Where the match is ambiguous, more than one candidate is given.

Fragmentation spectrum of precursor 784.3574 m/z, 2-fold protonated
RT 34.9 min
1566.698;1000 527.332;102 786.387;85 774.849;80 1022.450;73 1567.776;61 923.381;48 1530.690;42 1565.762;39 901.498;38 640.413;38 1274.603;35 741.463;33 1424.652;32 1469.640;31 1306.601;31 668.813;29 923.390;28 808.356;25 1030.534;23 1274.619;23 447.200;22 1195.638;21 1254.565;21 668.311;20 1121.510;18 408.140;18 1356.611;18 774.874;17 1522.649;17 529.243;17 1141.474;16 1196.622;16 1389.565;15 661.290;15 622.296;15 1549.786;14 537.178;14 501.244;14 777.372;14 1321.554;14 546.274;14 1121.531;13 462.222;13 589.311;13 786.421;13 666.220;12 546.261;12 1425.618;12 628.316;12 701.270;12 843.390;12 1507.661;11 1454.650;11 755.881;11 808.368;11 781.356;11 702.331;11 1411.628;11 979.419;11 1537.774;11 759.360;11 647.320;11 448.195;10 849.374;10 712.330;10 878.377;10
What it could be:
#1 FNGQVVDFEDNQR [good]
Theoretical neutral mass: 1566.7063 Da
Error: -3.8 ppm
Backbone bonds with an ion: 6 of 12
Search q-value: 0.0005
Taxon: Chryseobacterium nematophagum
Precursor neutral mass: 1566.700 Da
Order taken from the database: F1-N2, G3-Q4, E9-R13
Annotated peaks:
ion	m/z
b4	447.200
b5-NH3	529.243
b5	546.261
b6-NH3	628.316
y5	661.290
y6	808.356
y7	923.381
y8	1022.450
y9	1121.531
y11	1306.601

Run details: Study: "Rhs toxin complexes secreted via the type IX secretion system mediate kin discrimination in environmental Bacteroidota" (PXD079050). The sample was taken from Chryseobacterium nematophagum. Recorded for this sample: material: culture supernatant (secreted proteins); time: overnight culture; extract: TCA precipitation. The digesting enzyme was trypsin. Note that the instrument was timsTOF HT.